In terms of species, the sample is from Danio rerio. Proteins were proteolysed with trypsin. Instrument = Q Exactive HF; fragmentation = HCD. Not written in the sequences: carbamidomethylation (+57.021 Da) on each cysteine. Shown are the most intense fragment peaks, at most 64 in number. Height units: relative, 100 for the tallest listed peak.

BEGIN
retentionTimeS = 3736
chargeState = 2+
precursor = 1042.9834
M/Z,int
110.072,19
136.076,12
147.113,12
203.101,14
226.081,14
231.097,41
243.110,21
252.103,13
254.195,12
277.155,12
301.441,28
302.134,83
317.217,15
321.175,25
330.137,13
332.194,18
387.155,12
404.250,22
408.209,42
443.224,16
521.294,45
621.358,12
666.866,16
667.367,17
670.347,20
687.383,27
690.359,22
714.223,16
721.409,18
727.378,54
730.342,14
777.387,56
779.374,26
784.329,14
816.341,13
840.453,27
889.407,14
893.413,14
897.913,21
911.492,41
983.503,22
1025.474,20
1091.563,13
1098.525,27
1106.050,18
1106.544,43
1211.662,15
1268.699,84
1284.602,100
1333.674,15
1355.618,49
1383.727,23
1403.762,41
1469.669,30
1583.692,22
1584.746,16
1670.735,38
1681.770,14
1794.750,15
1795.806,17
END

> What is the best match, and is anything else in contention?
TEALSNNAGEDFDTVLSSSK
Probability: 0.99

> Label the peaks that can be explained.
147.113 [y(1)], 203.101 [a(2)], 231.097 [b(2)], 243.110 [NAG internal], 302.134 [b(3)], 321.175 [y(3)], 408.209 [y(4)], 521.294 [y(5)], 721.409 [y(7)], 730.342 [b(7)], 983.503 [y(9)], 1098.525 [y(10)], 1284.602 [y(12)], 1355.618 [y(13)], 1469.669 [y(14)], 1583.692 [y(15)], 1670.735 [y(16)]

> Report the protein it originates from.
Sialidase 3 (Membrane sialidase), tandem duplicate 3 isoform X1 (neu3.3, A0AC58I963), residues 276 to 295 (shared; other genes: 1).